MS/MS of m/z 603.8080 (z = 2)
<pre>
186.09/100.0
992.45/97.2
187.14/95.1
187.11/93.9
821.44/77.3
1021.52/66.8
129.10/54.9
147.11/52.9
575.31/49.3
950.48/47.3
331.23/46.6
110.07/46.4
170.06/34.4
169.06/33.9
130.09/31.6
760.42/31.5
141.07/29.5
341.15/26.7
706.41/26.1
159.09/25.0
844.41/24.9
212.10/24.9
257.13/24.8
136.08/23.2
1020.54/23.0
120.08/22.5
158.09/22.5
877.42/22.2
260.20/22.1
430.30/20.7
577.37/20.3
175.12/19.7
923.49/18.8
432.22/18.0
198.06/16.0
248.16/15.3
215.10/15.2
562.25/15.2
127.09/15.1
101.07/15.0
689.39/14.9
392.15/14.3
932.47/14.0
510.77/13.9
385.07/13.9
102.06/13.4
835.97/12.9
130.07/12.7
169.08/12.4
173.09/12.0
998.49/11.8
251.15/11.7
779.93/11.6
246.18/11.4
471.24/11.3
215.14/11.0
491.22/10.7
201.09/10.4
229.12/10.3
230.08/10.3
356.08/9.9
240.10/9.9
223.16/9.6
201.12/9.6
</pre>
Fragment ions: 102.06 immonium E; 120.08 immonium F; 129.10 y1-H2O; 130.09 y1-NH3; 147.11 y1; 158.09 a2; 169.06 b2-NH3; 186.09 b2; 240.10 b3-NH3; 257.13 b3; 260.20 y2; 331.23 y3; 392.15 N[Deamidated]EF internal; 430.30 y4; 491.22 N[Deamidated]EFV internal; 577.37 y5; 689.39 y6-NH3; 706.41 y6; 821.44 y7; 932.47 y8-H2O; 950.48 y8; 1021.52 y9
Possible peptides:
1. ANAEN[Deamidated]EFVALK (99%)
PTMs: deamidation on N5; Theoretical neutral mass: 1205.5928 Da; Precursor mass error: +7.1 ppm; From protein: Keratin, type II cuticular Hb4 (KRT84, Q9NSB2)

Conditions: The sample was taken from Homo sapiens. Sample details: material: stimulated saliva; extract: LysC and trypsin digest; method: nano-LC C18 reversed phase, Q Exactive HF, top12 DDA HCD. The digesting enzyme was trypsin. The fragmentation method was HCD.